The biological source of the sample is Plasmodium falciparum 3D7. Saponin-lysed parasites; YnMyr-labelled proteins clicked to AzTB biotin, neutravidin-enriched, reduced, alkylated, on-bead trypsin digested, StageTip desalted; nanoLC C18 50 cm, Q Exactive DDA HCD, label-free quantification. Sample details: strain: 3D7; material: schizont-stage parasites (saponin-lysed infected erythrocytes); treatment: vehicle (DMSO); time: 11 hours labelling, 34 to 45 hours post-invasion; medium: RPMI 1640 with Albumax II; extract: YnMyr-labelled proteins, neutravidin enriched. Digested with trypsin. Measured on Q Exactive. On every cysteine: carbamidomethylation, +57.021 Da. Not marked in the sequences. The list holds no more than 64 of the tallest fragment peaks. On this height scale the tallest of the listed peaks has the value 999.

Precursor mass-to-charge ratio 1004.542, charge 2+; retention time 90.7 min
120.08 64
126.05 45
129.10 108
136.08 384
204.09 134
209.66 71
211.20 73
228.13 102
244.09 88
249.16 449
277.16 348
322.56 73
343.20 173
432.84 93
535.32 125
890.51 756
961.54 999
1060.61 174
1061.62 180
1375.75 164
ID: IYLNESDLVAGANIAGFLK, good, 90%
Mods: none
Formula: C92H146N22O28
Explained intensity: 82%
Backbone bonds with an ion: 6 of 18
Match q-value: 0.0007
Organism: Plasmodium falciparum
Observed mass: 2007.069 Da
Residues the ladder does not order: I1-Y2, L3-E5, S6-L8, G11-I14, A15-K19
Matched peaks: imm. F (120.08); y1-H2O (129.10); imm. Y (136.08); int. LN (228.13); int. NE (244.09); a2 (249.16); b2 (277.16); y5 (535.32); y9 (890.51); y10 (961.54); y11 (1060.61); y14 (1375.75)